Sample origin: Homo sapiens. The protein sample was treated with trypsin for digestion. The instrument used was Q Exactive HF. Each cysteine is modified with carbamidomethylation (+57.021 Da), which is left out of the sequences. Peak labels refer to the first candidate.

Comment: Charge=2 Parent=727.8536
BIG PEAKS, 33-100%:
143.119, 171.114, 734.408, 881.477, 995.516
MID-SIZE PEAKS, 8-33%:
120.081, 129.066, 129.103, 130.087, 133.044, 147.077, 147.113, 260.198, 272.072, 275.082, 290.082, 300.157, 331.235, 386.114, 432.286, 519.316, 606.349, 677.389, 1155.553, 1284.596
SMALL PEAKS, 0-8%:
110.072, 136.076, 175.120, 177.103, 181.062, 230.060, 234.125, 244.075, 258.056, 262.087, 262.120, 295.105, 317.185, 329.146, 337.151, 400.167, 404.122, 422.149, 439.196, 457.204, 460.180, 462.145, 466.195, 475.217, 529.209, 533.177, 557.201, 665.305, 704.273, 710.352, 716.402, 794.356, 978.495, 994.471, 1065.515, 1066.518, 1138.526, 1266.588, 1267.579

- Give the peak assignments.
  147.113 y1 +K, 260.198 y2 +L, 331.235 y3 +A, 432.286 y4 +T, 519.316 y5 +S, 606.349 y6 +S, 677.389 y7 +A, 734.408 y8 +G, 881.477 y9 +F, 995.516 y10 +N, 1155.553 y11 +C, 1284.596 y12 +E, 171.114 b2 +GL, 300.157 b3 +E, 129.103 y1-H2O, 130.087 y1-NH3, 716.402 y8-H2O, 978.495 y10-NH3, 1138.526 y11-NH3, 1266.588 y12-H2O, 1267.579 y12-NH3, 557.201 b5-NH3, 704.273 b6-NH3, 143.119 a2, 129.066 internal GA, 234.125 internal NF-CO, 262.087 internal EC-CO, 262.120 internal NF, 272.072 internal EC-H2O, 275.082 internal CN, 290.082 internal EC, 422.149 internal CNF, 120.081 F immonium, 133.044 C(cam) immonium

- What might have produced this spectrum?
  1. GLECNFGASSTALK (prob. 99%)

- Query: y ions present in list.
  y1, y2, y3, y4, y5, y6, y7, y8, y9, y10, y11 and y12.

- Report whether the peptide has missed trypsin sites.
  No, none.

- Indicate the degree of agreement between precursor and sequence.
  The deviation from the calculated m/z of 727.8508 is +3.8 ppm.